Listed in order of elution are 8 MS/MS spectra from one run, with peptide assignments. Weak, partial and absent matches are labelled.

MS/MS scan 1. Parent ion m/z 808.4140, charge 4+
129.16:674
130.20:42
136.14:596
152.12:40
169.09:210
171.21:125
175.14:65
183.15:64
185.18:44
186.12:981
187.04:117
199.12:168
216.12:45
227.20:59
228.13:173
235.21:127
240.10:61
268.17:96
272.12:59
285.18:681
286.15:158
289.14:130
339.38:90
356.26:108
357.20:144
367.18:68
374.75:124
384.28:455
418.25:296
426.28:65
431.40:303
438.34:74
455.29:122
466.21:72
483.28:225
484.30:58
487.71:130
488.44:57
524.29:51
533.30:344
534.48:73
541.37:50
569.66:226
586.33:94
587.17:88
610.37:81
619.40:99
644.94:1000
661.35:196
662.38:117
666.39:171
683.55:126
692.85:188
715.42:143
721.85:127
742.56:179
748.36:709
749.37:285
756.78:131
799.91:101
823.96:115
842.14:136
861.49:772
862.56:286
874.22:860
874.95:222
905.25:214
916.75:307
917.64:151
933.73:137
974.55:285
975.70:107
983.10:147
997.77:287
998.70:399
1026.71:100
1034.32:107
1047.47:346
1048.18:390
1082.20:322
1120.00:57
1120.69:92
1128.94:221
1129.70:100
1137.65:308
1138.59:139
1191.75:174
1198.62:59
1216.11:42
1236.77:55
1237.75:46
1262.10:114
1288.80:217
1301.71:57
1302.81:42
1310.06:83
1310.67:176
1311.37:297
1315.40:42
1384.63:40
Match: GQVVVKPGTTTPHTEFEGQ(deam)VYILSKDEGGR
Confidence in the match: 75%
Close rivals: something unlisted, probability 25%
What each peak is: 136.14 = immonium Y, 169.09 = b2-NH3, 175.14 = y1, 186.12 = b2, 268.17 = b3-NH3, 272.12 = y3-NH3, 285.18 = b3, 289.14 = y3, 356.26 = a4, 367.18 = b4-NH3, 384.28 = b4, 418.25 = y4, 431.40 = y8++, 455.29 = a5, 466.21 = b5-NH3, 483.28 = b5, 533.30 = y5, 534.48 = y5 13C, 661.35 = y6, 683.55 = y12++ or y18-H2O+++, 721.85 = y19+++, 748.36 = y7, 749.37 = y7 13C, 861.49 = y8, 862.56 = y8 13C, 874.22 = y24+++, 905.25 = b17++, 916.75 = y25+++, 933.73 = b18++, 974.55 = y9, 975.70 = y9 13C, 983.10 = y27+++, 1047.47 = b20++, 1082.20 = y19++, 1120.00 = b21-H2O++, 1137.65 = y10, 1138.59 = y10 13C, 1236.77 = y11, 1237.75 = y11 13C, 1262.10 = y23++, 1301.71 = y24-H2O++, 1310.67 = y24++

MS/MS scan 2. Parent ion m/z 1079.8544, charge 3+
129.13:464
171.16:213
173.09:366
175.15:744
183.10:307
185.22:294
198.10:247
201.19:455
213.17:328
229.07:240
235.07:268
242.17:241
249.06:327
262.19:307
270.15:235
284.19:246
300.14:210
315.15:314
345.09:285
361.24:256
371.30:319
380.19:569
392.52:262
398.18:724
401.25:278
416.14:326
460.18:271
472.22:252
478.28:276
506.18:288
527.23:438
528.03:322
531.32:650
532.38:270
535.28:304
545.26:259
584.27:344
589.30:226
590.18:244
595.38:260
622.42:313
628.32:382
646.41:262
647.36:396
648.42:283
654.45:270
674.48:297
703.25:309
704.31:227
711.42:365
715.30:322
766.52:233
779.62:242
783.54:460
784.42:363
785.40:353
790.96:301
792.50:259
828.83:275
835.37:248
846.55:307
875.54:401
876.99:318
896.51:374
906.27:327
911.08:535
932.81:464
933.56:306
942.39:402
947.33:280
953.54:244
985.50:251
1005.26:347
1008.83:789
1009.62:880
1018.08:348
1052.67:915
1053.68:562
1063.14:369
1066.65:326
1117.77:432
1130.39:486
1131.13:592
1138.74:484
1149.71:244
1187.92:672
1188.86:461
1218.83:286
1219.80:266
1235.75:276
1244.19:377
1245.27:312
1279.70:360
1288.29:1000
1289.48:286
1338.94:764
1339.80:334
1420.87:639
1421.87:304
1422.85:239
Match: EAGGTFTSIDGADGPHGGSALATN(deam)GVLHDAVVSR
Confidence in the match: 90%
Close rivals: -
What each peak is: 173.09 = a2, 175.15 = y1, 183.10 = b2-H2O, 201.19 = b2, 262.19 = y2, 315.15 = b4, 361.24 = y3, 392.52 = y7++, 531.32 = y5, 532.38 = y5 13C, 545.26 = b6-H2O, 646.41 = y6, 711.42 = y22+++, 766.52 = y7-NH3, 783.54 = y7, 792.50 = y25+++, 896.51 = y8, 985.50 = b22++, 1008.83 = y21++, 1052.67 = y10, 1053.68 = y10 13C, 1130.39 = y24++, 1149.71 = y11-H2O, 1187.92 = y25++, 1244.19 = y26++, 1279.70 = b14, 1339.80 = y13

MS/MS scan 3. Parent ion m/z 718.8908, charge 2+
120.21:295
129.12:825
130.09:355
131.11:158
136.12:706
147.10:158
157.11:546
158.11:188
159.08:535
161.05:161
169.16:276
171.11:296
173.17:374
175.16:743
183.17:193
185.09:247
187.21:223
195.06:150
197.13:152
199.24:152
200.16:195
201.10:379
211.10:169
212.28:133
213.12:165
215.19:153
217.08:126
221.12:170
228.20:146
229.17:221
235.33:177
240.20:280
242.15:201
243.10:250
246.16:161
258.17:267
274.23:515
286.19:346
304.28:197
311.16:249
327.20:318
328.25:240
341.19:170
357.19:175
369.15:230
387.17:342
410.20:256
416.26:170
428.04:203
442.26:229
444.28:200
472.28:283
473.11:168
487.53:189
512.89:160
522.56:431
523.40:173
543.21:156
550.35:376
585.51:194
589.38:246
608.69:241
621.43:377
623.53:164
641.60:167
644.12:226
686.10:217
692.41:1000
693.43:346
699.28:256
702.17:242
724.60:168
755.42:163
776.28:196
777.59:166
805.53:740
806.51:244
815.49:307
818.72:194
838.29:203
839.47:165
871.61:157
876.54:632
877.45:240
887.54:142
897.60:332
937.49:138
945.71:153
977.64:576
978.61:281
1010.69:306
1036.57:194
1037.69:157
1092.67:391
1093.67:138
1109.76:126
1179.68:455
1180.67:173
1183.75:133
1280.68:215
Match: GVTSDTALAAYLVR
Confidence in the match: 99%
Close rivals: -
What each peak is: 129.12 = a2, 136.12 = immonium Y, 157.11 = b2, 175.16 = y1, 240.20 = b3-H2O, 258.17 = b3, 274.23 = y2, 327.20 = b4-H2O, 387.17 = y3, 442.26 = b5-H2O, 543.21 = b6-H2O, 550.35 = y4, 621.43 = y5, 692.41 = y6, 693.43 = y6 13C, 805.53 = y7, 806.51 = y7 13C, 876.54 = y8, 877.45 = y8 13C, 887.54 = b10, 977.64 = y9, 978.61 = y9 13C, 1092.67 = y10, 1093.67 = y10 13C, 1179.68 = y11, 1180.67 = y11 13C, 1280.68 = y12

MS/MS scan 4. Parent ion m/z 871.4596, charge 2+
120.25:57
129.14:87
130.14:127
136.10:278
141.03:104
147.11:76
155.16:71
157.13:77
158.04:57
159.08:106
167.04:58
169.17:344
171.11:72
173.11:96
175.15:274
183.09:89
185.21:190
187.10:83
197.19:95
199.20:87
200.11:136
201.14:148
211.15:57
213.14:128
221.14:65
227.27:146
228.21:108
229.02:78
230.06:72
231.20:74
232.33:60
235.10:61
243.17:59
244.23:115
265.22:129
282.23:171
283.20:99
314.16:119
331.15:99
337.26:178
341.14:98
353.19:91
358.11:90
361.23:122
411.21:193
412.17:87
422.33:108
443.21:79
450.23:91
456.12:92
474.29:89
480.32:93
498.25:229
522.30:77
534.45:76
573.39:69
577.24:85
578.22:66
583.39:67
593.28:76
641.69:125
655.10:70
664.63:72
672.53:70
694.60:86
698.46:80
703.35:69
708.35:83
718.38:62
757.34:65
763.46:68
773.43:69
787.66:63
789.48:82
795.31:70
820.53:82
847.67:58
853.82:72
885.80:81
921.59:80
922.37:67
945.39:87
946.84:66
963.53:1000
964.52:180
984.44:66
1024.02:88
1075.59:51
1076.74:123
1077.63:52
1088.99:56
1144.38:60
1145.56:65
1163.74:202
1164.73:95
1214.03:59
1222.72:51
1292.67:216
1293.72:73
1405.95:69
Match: PAPALESIPASFAESVR
Confidence in the match: 99%
Close rivals: -
What each peak is: 120.25 = immonium F, 157.13 = y1-H2O, 169.17 = b2, 175.15 = y1, 337.26 = b4, 361.23 = y3, 422.33 = a5, 450.23 = b5, 694.60 = y13-H2O++, 708.35 = y6, 787.66 = y15++, 795.31 = y7, 963.53 = y9, 964.52 = y9 13C, 1076.74 = y10, 1077.63 = y10 13C, 1145.56 = y11-H2O, 1163.74 = y11, 1164.73 = y11 13C, 1292.67 = y12, 1293.72 = y12 13C

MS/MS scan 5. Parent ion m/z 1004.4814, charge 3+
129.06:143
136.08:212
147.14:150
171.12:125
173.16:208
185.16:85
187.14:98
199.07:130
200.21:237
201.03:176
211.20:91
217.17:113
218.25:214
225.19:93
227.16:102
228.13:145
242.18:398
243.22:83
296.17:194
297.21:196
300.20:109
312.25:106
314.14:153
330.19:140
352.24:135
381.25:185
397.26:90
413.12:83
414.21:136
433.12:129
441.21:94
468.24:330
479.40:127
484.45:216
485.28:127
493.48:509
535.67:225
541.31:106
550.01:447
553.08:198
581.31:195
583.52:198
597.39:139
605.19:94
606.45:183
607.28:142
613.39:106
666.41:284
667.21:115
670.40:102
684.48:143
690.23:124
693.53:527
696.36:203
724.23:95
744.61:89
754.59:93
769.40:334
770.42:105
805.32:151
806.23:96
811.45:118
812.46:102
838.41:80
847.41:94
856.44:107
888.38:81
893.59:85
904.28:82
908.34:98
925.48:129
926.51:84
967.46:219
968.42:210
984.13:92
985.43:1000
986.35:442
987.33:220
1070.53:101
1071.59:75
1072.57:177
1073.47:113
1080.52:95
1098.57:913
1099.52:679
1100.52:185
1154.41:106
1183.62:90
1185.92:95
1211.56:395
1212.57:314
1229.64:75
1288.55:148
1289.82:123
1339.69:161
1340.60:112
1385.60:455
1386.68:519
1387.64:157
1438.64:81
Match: ITHSNLCSEILQVSTPSEFNDDLSYAK
Confidence in the match: 99%
Close rivals: -
What each peak is: 129.06 = y1-H2O, 136.08 = immonium Y, 147.14 = y1, 187.14 = a2, 218.25 = y2, 352.24 = b3, 381.25 = y3, 468.24 = y4, 493.48 = b9++, 550.01 = b10++, 581.31 = y5, 606.45 = b11++, 666.41 = b6, 667.21 = b6 13C, 670.40 = b12++, 693.53 = y12++, 696.36 = y6, 769.40 = b7, 770.42 = b7 13C, 811.45 = y7, 838.41 = b8-H2O, 856.44 = b8, 925.48 = y8, 926.51 = y8 13C, 967.46 = b9-H2O, 985.43 = b9, 986.35 = b9 13C, 1072.57 = y9, 1073.47 = y9 13C, 1080.52 = b10-H2O, 1098.57 = b10, 1099.52 = b10 13C, 1183.62 = a11 or y10-H2O, 1211.56 = b11, 1212.57 = b11 13C, 1229.64 = y22++, 1288.55 = y11, 1339.69 = b12, 1340.60 = b12 13C, 1385.60 = y12

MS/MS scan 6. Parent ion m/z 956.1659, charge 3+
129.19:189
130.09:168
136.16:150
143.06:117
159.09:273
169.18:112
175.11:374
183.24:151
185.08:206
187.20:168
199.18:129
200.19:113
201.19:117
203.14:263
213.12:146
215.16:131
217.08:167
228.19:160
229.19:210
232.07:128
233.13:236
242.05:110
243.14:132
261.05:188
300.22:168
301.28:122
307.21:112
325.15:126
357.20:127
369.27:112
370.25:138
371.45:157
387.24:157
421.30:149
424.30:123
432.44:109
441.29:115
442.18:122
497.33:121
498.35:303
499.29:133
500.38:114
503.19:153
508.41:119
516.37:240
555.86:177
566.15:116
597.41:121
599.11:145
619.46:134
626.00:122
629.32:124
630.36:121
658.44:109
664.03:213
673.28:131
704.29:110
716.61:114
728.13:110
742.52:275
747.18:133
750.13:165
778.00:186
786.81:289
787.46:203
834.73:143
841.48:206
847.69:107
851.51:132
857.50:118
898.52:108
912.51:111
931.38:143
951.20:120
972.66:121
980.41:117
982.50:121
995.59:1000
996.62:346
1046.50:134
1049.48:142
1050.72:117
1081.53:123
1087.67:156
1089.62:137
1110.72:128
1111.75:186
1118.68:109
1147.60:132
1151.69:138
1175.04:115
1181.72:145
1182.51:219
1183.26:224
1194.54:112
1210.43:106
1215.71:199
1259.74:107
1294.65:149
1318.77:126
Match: PYAESRPLTISELDLADPGPDELLVR
Confidence in the match: 99%
Close rivals: -
What each peak is: 136.16 = immonium Y, 175.11 = y1, 233.13 = a2, 243.14 = b2-H2O, 261.05 = b2, 369.27 = y3-H2O, 370.25 = y3-NH3, 387.24 = y3, 498.35 = y9++, 500.38 = y4, 508.41 = b9++, 629.32 = y5, 704.29 = b6, 786.81 = b14++, 841.48 = y7, 898.52 = y8, 995.59 = y9, 996.62 = y9 13C, 1181.72 = y11, 1215.71 = b11, 1294.65 = y12

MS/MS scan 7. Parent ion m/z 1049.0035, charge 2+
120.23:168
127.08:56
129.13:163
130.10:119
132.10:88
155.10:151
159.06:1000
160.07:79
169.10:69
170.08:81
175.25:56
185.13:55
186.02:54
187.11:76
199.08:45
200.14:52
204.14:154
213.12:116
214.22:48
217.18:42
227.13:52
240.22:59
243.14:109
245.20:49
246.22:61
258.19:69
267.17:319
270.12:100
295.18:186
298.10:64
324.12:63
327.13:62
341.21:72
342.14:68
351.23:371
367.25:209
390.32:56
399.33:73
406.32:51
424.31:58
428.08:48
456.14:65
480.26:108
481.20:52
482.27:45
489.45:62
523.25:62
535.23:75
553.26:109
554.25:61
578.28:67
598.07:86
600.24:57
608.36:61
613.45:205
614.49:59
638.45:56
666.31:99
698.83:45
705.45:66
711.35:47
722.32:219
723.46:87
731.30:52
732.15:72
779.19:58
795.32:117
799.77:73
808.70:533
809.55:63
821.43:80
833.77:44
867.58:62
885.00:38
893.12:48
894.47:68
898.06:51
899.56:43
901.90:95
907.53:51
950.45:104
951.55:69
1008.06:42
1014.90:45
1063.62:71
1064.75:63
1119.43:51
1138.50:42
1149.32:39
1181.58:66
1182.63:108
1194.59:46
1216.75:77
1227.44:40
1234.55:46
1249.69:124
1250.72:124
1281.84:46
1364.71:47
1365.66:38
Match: FFWPGPDGEIEVNQEFGK as its M+1 isotope
Confidence in the match: 90%
Close rivals: -
What each peak is: 129.13 = y1-H2O, 159.06 = immonium W, 187.11 = y2-NH3, 204.14 = y2, 267.17 = a2, 295.18 = b2, 351.23 = y3, 480.26 = y4, 578.28 = b4, 608.36 = y5, 722.32 = y6, 723.46 = y6 13C, 808.70 = y15++, 821.43 = y7, 901.90 = y16++, 950.45 = y8, 951.55 = y8 13C, 1063.62 = y9, 1249.69 = y11, 1364.71 = y12, 1365.66 = y12 13C

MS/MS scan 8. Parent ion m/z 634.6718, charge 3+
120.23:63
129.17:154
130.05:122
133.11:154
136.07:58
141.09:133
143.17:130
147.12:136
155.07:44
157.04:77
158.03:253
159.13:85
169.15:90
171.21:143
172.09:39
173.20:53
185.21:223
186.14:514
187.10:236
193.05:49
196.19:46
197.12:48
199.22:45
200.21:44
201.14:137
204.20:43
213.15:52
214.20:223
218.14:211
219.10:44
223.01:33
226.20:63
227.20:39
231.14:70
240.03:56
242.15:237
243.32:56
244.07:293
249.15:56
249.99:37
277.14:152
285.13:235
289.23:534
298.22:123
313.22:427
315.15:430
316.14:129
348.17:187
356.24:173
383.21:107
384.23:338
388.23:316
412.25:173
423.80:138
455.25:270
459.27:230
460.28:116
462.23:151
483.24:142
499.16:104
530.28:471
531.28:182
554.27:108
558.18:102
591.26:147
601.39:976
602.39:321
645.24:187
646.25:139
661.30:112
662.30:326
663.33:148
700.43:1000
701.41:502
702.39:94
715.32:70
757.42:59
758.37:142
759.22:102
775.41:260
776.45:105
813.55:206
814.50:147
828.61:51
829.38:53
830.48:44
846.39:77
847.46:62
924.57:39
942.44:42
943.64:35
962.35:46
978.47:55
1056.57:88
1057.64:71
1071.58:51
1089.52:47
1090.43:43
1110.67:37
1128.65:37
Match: NAEFQ(deam)ALADQIVAAAVAAK
Confidence in the match: 98%
Close rivals: -
What each peak is: 120.23 = immonium F, 147.12 = y1, 158.03 = a2 or b3++, 186.14 = b2, 201.14 = y2-NH3, 218.14 = y2, 289.23 = y3, 315.15 = b3, 388.23 = y4, 459.27 = y5, 462.23 = b4, 530.28 = y6, 531.28 = y6 13C, 591.26 = b5, 601.39 = y7, 602.39 = y7 13C, 645.24 = b6-NH3, 662.30 = b6, 663.33 = b6 13C, 700.43 = y8, 701.41 = y8 13C, 757.42 = b7-H2O, 758.37 = b7-NH3 or b15++, 775.41 = b7, 776.45 = b7 13C, 813.55 = y9, 829.38 = b8-NH3, 846.39 = b8, 924.57 = y10-NH3, 1056.57 = y11, 1057.64 = y11 13C, 1071.58 = b10-H2O, 1089.52 = b10, 1110.67 = y12-NH3

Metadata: The sample was sourced from Mycolicibacterium smegmatis. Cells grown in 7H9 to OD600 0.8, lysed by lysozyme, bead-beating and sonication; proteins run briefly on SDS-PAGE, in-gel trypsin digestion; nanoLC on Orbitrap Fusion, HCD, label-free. Experimental condition: material: whole cells; medium: Middlebrook 7H9; time: mid-exponential phase (OD600 0.8); genotype: wild type. Proteolysis was carried out with trypsin. Source instrument: Orbitrap Fusion. MS2 resolution: low (0.5 m/z tolerance).